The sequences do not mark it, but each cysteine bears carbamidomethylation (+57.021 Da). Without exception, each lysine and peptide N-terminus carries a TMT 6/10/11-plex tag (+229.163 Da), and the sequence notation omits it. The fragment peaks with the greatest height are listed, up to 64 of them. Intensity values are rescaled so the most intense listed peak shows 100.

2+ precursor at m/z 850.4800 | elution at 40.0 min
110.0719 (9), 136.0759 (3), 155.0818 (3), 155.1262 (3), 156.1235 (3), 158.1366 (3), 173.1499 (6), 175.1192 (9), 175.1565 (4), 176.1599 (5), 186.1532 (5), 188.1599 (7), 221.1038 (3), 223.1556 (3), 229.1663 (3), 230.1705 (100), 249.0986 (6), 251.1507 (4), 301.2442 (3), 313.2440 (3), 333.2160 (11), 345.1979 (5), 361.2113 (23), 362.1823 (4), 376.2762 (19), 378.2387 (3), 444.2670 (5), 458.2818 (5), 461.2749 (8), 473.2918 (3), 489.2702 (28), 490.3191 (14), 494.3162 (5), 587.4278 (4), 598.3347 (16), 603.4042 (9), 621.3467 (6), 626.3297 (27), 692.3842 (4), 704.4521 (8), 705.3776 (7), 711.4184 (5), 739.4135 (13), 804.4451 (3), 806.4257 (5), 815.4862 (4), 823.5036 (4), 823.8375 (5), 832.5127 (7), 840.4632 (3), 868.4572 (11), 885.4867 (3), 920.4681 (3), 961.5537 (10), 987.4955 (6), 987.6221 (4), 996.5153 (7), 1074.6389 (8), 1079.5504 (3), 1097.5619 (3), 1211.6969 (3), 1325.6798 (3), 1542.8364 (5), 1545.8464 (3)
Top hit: MQHLEQTLNK
Est. probability: 90%
Modified residues: only the fixed ones | Chemical formula: C68[13C]8H128N18[15N]2O21S | Calculated monoisotopic mass: 1698.9493 Da | Mass error: -2.2 ppm | Matched intensity: 69% | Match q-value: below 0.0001 | Neutral mass: 1698.945 Da
Assigned peaks: 376.2762 -> y1, 490.3191 -> y2, 603.4042 -> y3, 704.4521 -> y4, 832.5127 -> y5, 961.5537 -> y6, 1074.6389 -> y7, 1211.6969 -> y8, 361.2113 -> b1, 489.2702 -> b2, 626.3297 -> b3, 739.4135 -> b4, 868.4572 -> b5, 996.5153 -> b6, 1097.5619 -> b7, 473.2918 -> y2-NH3, 815.4862 -> y5-NH3, 1079.5504 -> b7-H2O, 333.2160 -> a1, 461.2749 -> a2, 598.3347 -> a3, 711.4184 -> a4, 840.4632 -> a5, 223.1556 -> int. HL-CO, 251.1507 -> int. HL, 110.0719 -> imm(H), 230.1705 -> tag ion

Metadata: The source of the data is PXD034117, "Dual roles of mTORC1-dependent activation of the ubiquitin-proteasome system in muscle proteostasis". The sample originates from Mus musculus. Sample details: material: skeletal muscle. For digestion, trypsin was used. Note that the instrument was Q Exactive HF.